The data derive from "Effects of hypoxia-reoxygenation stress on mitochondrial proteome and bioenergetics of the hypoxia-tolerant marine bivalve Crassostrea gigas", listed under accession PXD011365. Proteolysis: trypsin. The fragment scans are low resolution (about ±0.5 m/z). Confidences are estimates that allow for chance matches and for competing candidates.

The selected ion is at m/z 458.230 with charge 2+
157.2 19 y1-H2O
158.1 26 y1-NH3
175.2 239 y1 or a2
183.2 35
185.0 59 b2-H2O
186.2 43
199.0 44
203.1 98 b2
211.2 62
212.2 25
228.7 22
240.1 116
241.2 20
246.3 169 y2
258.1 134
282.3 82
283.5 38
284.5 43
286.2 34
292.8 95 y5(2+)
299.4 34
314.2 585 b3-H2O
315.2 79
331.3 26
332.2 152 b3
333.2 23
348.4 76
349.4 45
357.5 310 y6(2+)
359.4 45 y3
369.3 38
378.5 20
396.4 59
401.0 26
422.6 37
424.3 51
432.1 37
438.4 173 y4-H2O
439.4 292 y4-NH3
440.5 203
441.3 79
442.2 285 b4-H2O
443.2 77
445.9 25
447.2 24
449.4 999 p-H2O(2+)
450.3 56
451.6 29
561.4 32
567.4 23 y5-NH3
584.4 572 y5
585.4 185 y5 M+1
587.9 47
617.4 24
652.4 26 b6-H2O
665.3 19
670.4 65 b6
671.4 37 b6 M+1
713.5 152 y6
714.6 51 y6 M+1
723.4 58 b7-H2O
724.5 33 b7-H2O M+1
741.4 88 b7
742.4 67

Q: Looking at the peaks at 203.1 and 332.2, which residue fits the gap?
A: Observed 129.1, residue mass 129.0, matched to glutamate (E).

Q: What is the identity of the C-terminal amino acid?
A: Arginine [R].

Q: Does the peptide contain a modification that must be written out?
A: No modification to report.

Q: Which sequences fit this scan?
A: DSEQPLAR (firm, 99%)

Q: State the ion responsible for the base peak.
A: Identity of m/z 449.4: p-H2O(2+) - the whole peptide after loss of water.